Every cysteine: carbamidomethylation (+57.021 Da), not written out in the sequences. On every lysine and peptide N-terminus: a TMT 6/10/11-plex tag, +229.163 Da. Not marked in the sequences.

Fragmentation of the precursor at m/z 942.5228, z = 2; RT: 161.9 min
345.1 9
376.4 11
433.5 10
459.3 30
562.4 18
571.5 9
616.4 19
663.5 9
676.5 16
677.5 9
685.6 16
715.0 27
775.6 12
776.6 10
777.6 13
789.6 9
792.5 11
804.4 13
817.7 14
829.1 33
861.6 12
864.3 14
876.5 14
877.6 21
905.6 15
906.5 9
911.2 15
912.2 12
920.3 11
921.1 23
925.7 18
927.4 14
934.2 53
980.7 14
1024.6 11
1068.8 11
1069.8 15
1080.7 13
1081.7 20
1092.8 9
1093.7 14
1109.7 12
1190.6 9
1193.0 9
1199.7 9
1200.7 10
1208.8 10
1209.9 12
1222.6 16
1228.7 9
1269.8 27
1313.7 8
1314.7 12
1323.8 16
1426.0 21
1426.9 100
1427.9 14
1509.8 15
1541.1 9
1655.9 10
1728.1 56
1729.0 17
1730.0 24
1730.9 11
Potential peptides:
1. TQPTFGFTVNWK (0.99)
Modifications: only the fixed ones
Error: -1.9 ppm
Share of listed intensity explained: 20%
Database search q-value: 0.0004
Protein: Avidin (AVD, P02701)
Residues: 84-95
Organism: Gallus gallus
Marked peaks:
345.1 9 none
376.4 11 y1
433.5 10 none
459.3 30 b2
562.4 18 y2
571.5 9 none
616.4 19 none
663.5 9 none
676.5 16 y3
677.5 9 y3+i
685.6 16 none
715.0 27 none
775.6 12 y4
776.6 10 none
777.6 13 y11(2+)
789.6 9 none
792.5 11 none
804.4 13 b5
817.7 14 none
829.1 33 none
861.6 12 b6
864.3 14 none
876.5 14 y5
877.6 21 none
905.6 15 none
906.5 9 none
911.2 15 none
912.2 12 none
920.3 11 none
921.1 23 none
925.7 18 none
927.4 14 none
934.2 53 none
980.7 14 none
1024.6 11 none
1068.8 11 none
1069.8 15 none
1080.7 13 y7
1081.7 20 none
1092.8 9 none
1093.7 14 none
1109.7 12 b8
1190.6 9 b9-H2O
1193.0 9 none
1199.7 9 none
1200.7 10 none
1208.8 10 b9
1209.9 12 none
1222.6 16 none
1228.7 9 none
1269.8 27 none
1313.7 8 none
1314.7 12 none
1323.8 16 none
1426.0 21 y10
1426.9 100 none
1427.9 14 none
1509.8 15 none
1541.1 9 none
1655.9 10 none
1728.1 56 none
1729.0 17 none
1730.0 24 none
1730.9 11 none

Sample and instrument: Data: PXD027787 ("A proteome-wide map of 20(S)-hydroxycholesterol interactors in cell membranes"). organism=Mus musculus. Recorded for this sample: strain: NIH3T3; material: cell lysate; extract: biotinylated 20(S)-hydroxycholesterol probe pulldown; method: TMT10plex labelling, real-time search. The protein sample was treated with trypsin for digestion. Fragmentation | CID. The fragment scans are low resolution (about ±0.5 m/z).